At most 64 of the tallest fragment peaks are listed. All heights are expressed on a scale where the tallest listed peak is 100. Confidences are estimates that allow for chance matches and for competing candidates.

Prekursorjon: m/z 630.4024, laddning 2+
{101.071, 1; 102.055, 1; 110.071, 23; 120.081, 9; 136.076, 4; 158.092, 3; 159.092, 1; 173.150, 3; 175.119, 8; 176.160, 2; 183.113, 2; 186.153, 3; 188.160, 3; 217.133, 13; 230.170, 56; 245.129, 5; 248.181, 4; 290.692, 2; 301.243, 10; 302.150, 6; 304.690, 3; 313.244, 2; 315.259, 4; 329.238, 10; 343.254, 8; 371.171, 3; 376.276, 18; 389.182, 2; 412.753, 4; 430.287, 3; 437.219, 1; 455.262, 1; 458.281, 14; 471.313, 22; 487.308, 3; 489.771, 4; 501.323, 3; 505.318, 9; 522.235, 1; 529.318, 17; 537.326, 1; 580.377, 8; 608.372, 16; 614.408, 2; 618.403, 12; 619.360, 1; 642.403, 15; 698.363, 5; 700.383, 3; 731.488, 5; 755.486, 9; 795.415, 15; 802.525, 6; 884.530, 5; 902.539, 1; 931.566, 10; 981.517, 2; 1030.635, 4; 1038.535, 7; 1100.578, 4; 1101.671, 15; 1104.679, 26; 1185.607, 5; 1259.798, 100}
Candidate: (+229.16)-VEAILEK(+229.16) [0.99]
Modified residues: a TMT 6/10/11-plex tag on the N-terminus and a TMT 6/10/11-plex tag on K7 | Elemental formula: C52[13C]8H104N10[15N]2O16 | Calculated mass: 1258.7902 Da | Precursor error: +0.0 ppm | Explained intensity: 54% | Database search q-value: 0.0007 | Protein: BAG family molecular chaperone regulator 3 (BAG3, O95817) | Residues: 425-431
Matched peaks:
376.28 y1 +K(+229.16)
505.32 y2 +E
618.40 y3 +L
731.49 y4 +I
802.53 y5 +A
931.57 y6 +E
329.24 b1 +(+229.16)-V
458.28 b2 +E
529.32 b3 +A
642.40 b4 +I
755.49 b5 +L
884.53 b6 +E
487.31 y2-H2O
301.24 a1
430.29 a2
501.32 a3
614.41 a4
1259.80 prec
102.06 E immonium
230.17 intact tag

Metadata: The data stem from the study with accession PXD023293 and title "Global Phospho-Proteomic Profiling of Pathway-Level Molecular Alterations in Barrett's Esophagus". The biological source of the sample is Homo sapiens. Recorded for this sample: material: esophageal biopsy; multiplexed: Barrett's esophagus, paired adjacent normal and non-Barrett's control biopsies. Proteolysis was carried out with trypsin. The instrument was Q Exactive HF-X. Note that fragments of known charge are reported as if singly charged.